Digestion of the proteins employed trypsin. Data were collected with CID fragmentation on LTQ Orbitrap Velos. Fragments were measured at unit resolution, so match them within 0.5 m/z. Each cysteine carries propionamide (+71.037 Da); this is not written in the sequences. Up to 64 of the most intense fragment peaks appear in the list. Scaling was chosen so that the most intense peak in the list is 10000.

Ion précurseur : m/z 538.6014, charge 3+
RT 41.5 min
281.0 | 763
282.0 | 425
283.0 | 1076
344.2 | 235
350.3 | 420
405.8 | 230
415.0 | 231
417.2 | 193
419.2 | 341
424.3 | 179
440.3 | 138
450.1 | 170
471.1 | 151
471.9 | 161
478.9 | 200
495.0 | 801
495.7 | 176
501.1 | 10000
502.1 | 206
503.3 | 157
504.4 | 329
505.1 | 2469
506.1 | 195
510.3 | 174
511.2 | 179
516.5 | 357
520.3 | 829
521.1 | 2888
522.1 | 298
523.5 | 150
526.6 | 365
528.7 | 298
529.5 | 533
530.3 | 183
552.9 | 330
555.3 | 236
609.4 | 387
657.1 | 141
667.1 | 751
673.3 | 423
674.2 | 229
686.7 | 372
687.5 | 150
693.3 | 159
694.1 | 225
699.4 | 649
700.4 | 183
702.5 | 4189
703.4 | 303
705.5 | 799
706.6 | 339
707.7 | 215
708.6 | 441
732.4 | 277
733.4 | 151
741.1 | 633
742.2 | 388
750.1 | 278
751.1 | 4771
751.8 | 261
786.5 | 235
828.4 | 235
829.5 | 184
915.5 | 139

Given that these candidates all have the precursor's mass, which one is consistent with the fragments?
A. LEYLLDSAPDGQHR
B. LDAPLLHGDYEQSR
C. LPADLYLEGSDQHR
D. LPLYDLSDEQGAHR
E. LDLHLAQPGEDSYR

Answer: C (LPADLYLEGSDQHR). Matching the b and y ions to the spectrum gives 4 for A, 5 for B, 17 for C, 4 for D and 4 for E.

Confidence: 0.99
Annotation:
  495.0 y13-H2O³⁺
  501.1 y13³⁺
  521.1 b10-H2O²⁺
  552.9 y9²⁺
  555.3 y4
  609.4 y10²⁺
  673.3 b6
  674.2 b6 iso1
  699.4 y6
  700.4 y6 iso1
  702.5 y12²⁺
  751.1 y13²⁺
  786.5 b7
  828.4 y7